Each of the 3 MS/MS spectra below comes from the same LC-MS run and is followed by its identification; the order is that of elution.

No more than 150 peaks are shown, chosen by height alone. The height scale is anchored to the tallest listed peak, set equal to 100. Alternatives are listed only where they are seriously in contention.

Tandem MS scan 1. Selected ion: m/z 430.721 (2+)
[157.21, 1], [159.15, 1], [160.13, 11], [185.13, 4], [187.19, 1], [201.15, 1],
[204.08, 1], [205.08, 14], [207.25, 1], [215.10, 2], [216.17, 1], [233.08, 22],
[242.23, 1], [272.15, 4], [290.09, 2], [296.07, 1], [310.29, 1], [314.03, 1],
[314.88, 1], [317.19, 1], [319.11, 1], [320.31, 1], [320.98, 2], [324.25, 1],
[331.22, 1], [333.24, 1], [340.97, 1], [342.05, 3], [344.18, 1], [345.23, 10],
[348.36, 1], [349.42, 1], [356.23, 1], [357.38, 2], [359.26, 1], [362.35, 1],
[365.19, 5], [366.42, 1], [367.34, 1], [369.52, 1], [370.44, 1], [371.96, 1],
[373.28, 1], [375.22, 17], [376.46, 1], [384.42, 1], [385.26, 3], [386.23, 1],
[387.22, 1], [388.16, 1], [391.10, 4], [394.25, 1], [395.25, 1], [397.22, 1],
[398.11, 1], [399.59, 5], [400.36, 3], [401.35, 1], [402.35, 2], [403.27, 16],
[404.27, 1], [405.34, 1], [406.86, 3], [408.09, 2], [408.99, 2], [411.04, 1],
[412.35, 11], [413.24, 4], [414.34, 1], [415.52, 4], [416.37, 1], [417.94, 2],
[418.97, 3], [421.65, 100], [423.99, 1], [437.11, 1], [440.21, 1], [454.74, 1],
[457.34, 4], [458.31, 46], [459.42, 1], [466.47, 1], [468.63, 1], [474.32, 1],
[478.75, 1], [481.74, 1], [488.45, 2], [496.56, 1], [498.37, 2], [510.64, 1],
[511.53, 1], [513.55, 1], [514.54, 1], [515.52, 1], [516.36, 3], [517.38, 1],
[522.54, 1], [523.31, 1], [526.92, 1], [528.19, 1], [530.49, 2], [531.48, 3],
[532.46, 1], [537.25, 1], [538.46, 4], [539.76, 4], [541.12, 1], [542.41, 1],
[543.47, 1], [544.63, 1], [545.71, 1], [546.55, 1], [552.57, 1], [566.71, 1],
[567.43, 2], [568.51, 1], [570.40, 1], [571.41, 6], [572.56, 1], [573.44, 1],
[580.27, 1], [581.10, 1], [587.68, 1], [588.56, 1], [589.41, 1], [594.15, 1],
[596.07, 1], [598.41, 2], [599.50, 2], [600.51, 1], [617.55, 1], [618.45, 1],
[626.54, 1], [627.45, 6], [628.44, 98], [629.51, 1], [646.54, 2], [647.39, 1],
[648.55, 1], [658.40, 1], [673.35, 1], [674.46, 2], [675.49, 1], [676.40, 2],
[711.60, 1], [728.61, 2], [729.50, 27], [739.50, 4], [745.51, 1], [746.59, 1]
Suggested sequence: MTGILC[+57.0215]R[+10.0083] [0.99]
Bonds covered: 6 of 6
Organism: Staphylococcus aureus
Explained peaks: {"185.13": "y1", "205.08": "a2", "233.08": "b2", "272.15": "b3-18", "290.09": "b3", "345.23": "y2", "375.22": "a4", "385.26": "b4-18", "403.27": "b4", "404.27": "b4 isotope", "421.65": "precursor-18^2+", "458.31": "y3", "459.42": "y3 isotope", "516.36": "b5", "517.38": "b5 isotope", "571.41": "y4", "572.56": "y4 isotope", "628.44": "y5", "629.51": "y5 isotope", "729.50": "y6"}

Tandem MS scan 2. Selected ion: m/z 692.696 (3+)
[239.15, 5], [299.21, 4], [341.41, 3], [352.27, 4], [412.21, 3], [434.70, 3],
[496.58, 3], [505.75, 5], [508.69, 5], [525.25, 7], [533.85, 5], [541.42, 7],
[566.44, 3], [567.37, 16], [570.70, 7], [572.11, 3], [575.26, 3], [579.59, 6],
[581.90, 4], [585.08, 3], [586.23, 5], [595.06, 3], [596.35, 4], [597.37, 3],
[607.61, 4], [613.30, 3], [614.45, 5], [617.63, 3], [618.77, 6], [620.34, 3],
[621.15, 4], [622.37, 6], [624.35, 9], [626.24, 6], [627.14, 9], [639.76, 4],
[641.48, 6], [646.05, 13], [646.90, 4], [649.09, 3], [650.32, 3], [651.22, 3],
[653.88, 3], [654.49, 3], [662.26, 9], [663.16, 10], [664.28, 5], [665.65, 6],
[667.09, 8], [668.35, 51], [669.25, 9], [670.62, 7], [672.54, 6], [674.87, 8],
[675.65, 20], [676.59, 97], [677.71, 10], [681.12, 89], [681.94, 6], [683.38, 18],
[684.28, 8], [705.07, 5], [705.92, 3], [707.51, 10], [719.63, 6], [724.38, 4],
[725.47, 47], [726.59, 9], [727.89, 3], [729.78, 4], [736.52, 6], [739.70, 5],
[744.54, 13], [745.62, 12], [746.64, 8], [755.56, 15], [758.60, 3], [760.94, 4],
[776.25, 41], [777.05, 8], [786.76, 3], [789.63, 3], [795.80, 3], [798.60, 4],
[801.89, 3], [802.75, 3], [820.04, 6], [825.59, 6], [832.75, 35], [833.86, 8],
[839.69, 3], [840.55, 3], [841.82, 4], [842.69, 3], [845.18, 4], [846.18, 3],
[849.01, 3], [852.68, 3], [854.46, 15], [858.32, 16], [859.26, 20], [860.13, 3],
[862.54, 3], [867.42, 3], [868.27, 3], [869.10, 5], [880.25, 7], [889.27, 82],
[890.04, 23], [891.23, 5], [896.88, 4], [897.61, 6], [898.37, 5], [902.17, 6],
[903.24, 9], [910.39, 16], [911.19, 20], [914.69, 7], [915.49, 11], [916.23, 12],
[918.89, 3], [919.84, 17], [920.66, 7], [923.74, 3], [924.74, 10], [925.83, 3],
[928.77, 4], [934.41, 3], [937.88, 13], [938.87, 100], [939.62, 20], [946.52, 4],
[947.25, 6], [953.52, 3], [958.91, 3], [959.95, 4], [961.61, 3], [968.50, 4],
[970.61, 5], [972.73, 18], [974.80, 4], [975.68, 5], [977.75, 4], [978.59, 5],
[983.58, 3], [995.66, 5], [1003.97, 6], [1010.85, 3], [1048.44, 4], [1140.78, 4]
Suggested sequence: THIPDSFVIAGNVGTPEGVR[+10.0083] [0.99]
Bonds covered: 8 of 19
Organism: Staphylococcus aureus
Explained peaks: {"239.15": "b2", "352.27": "b3", "567.37": "y5", "627.14": "b12^2+", "668.35": "y6", "669.25": "y6 isotope", "676.59": "b13^2+", "707.51": "y7-18", "725.47": "y7", "726.59": "y7 isotope", "755.56": "b15^2+", "919.84": "y18^2+", "938.87": "y9", "995.66": "y10"}

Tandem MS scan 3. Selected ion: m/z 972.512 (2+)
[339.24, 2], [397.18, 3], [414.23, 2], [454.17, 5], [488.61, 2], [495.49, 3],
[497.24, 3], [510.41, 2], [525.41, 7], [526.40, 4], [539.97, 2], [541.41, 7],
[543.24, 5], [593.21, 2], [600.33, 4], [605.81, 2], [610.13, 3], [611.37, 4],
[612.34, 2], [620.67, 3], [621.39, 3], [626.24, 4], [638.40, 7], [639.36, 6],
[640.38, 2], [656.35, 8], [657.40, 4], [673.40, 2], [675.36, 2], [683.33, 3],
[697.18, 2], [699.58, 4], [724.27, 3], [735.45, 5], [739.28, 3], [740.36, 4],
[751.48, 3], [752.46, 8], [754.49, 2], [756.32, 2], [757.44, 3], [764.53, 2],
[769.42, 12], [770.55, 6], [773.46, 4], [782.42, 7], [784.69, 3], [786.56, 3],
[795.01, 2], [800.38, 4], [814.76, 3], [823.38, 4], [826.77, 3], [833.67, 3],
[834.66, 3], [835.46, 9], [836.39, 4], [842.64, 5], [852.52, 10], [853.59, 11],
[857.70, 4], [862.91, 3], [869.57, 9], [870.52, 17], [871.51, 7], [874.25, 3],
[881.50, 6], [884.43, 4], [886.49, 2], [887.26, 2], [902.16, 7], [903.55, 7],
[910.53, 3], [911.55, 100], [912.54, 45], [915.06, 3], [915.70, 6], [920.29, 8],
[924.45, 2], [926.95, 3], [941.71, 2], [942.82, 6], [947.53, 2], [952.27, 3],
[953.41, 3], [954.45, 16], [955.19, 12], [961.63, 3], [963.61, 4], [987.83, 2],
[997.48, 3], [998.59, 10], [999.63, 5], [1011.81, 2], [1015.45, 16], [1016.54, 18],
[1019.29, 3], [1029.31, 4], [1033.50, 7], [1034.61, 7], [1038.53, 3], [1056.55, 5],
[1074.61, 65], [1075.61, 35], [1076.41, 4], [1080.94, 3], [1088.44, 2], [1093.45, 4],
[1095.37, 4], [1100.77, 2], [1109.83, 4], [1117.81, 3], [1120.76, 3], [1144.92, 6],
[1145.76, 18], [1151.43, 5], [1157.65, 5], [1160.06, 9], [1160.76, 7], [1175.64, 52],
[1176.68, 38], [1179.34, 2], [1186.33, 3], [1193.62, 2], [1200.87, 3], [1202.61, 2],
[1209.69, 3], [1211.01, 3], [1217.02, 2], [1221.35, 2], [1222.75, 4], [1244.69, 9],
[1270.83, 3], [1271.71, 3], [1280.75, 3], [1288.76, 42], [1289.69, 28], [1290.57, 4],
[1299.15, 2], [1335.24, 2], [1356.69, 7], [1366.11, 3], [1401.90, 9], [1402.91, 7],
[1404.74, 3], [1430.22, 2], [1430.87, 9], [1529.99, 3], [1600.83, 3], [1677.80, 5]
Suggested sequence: EINDALLTYPDGFNILK[+8.0142] [0.99]
Bonds covered: 5 of 16
Organism: Staphylococcus aureus
Explained peaks: {"339.24": "b3-18", "454.17": "b4-18", "543.24": "b5", "638.40": "b6-18", "656.35": "b6", "657.40": "b6 isotope", "751.48": "b7-18", "752.46": "b7-17", "769.42": "b7", "770.55": "b7 isotope", "852.52": "b8-18", "853.59": "b8-17", "870.52": "b8", "871.51": "b8 isotope", "911.55": "y8", "912.54": "y8 isotope", "1015.45": "b9-18", "1016.54": "b9-17", "1033.50": "b9", "1056.55": "y9-18", "1074.61": "y9", "1075.61": "y9 isotope", "1157.65": "y10-18", "1175.64": "y10", "1176.68": "y10 isotope", "1288.76": "y11", "1289.69": "y11 isotope", "1401.90": "y12", "1402.91": "y12 isotope"}

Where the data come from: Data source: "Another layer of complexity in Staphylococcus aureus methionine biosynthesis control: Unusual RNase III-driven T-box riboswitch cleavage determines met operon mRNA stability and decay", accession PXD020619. Taxon: Staphylococcus aureus subsp. aureus str. Newman. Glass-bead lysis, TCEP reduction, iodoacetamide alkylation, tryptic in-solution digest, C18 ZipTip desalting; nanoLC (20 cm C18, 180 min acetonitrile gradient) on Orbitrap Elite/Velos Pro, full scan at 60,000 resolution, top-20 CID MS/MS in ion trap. Digestion protease: trypsin. The technique used to fragment the peptides was CID. MS2 resolution: low (0.5 m/z tolerance).